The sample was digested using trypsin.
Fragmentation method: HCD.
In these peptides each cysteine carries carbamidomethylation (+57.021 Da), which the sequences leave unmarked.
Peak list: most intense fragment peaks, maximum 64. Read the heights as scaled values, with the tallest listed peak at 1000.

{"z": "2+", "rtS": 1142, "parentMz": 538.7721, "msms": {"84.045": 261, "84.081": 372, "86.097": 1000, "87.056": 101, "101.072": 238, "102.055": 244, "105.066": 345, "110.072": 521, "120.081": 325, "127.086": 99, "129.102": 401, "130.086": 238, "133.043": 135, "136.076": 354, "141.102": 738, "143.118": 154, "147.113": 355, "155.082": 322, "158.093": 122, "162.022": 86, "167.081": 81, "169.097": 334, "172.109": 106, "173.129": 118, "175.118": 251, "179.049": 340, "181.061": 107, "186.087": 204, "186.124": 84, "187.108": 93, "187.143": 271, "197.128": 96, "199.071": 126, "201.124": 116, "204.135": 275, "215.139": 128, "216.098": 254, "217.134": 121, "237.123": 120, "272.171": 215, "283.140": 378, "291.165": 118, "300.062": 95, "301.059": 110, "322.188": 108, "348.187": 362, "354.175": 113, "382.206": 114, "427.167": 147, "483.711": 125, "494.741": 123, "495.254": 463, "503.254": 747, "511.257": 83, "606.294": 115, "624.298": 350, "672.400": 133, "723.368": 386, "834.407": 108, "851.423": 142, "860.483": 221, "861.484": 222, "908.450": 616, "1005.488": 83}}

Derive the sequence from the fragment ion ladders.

Precursor m/z 538.7721 at 2+ works out to 1075.530 Da neutral mass.

Beginning at water plus a proton (19.018), read the y ions from the C-terminus:
y1 147.113: +128.095 = K
y2 204.135: +57.022 = G
y3 291.165: +87.030 = S
y4 348.187: +57.022 = G
y5 495.254: +147.067 = F
y6 624.298: +129.044 = E
y7 723.368: +99.070 = V
y8 851.423: +128.055 = Q
y9 908.450: +57.027 = G
y10 1005.488: +97.038 = P
Beyond the last y ion, up to the whole peptide (MH+): 71.05 = A

Starting from a proton (1.007), the b series reads from the N-terminus:
b2 169.097: +168.090 = possibly A + P
b4 354.175: +185.078 = possibly A + N, or G + Q

So the match is APGQVEFGSGK, and its mass works out to 1075.530 Da.

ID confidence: near certain, 99%
Explained peaks:
147.113	y1
204.135	y2
291.165	y3
348.187	y4
495.254	y5
624.298	y6
723.368	y7
851.423	y8
908.450	y9
1005.488	y10
503.254	y10++
169.097	b2
354.175	b4
129.102	y1-H2O
130.086	y1-NH3
186.124	y2-H2O
187.108	y2-NH3
606.294	y6-H2O
834.407	y8-NH3
494.741	y10-NH3++
141.102	a2
283.140	int. PGQ
382.206	int. PGQV
84.045	imm. E-H2O
84.081	imm. K-NH3
101.072	imm. Q
102.055	imm. E
120.081	imm. F